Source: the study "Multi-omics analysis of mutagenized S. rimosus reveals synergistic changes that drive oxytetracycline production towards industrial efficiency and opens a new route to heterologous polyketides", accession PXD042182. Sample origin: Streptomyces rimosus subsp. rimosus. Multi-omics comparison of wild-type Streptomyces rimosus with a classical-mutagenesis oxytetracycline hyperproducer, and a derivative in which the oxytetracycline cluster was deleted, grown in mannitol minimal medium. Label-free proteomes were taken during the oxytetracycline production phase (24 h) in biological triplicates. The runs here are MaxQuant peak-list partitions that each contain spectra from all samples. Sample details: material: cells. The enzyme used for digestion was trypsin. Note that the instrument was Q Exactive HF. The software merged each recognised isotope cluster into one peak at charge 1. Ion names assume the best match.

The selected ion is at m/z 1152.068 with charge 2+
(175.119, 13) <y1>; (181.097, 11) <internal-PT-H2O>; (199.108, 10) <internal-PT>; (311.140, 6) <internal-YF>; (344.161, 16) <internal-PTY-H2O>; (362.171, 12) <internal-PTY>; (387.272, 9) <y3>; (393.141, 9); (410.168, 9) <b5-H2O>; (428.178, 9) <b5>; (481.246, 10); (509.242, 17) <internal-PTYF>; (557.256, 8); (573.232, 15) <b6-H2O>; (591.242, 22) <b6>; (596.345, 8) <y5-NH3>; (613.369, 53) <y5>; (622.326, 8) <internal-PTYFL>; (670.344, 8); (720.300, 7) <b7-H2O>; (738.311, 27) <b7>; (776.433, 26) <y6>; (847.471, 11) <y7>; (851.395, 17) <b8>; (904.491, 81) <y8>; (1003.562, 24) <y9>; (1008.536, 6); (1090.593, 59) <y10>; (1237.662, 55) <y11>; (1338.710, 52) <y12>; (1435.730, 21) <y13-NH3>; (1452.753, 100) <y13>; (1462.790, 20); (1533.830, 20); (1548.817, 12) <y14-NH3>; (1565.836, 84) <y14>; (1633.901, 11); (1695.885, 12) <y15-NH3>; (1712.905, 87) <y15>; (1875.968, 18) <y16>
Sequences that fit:
1. GGDPTYFLNTFSVGAYPELVR: 0.99
Modified residues: none | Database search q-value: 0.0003 | From protein: Lipid kinase BmrU (bmrU, A0ABY3YV39) | Residues: 349-369 | Organism: Streptomyces rimosus